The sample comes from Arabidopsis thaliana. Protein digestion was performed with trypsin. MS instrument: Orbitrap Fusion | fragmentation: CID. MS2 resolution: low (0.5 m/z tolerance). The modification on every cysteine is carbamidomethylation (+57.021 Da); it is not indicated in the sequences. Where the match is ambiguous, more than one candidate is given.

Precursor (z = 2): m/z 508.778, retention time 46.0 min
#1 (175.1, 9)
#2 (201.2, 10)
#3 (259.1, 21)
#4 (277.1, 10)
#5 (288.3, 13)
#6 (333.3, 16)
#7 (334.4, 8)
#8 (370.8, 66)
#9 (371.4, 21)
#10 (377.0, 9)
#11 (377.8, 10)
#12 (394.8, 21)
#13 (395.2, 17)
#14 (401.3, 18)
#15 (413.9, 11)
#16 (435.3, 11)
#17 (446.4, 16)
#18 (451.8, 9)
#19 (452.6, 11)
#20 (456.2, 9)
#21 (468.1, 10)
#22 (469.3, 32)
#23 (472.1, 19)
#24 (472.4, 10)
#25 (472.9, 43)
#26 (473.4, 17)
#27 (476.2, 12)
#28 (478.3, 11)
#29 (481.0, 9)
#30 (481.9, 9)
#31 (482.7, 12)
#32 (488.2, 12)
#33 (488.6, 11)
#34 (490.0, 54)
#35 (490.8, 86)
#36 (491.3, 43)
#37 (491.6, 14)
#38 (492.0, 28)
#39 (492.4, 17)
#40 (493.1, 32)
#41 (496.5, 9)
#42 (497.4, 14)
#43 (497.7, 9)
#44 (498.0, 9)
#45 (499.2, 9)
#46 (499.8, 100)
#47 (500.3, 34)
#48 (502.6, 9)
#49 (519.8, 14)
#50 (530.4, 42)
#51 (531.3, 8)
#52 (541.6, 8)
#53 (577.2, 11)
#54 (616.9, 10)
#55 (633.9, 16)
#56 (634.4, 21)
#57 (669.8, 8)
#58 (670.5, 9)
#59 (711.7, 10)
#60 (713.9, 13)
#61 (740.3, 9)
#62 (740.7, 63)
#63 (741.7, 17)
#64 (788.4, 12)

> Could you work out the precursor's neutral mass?
The value is 1015.541 Da, the product of (m/z − 1.00728) and 2.

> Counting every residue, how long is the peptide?
The peptide is 8 residues long.

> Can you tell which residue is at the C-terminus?
Arginine, i.e. R.

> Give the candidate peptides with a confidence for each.
EM(ox)PIELLR (98%)

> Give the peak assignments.
175.1 -> y1 | 288.3 -> y2 | 401.3 -> y3 | 530.4 -> y4 | 740.7 -> y6 | 370.8 -> y6(2+) | 277.1 -> b2 | 259.1 -> b2-H2O | 469.3 -> b4-H2O | 499.8 -> parent-H2O(2+) | 531.3 -> y4 iso1 | 741.7 -> y6 iso1

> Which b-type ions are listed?
b2.

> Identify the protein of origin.
Protein PAT1 homolog (PAT1, Q0WPK4), residues 753 to 760; the same sequence is also encoded elsewhere (other genes: 3).

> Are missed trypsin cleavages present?
None present.

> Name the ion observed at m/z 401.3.
m/z 401.3 corresponds to y3, i.e. the last 3 residues (LLR), charge 1+.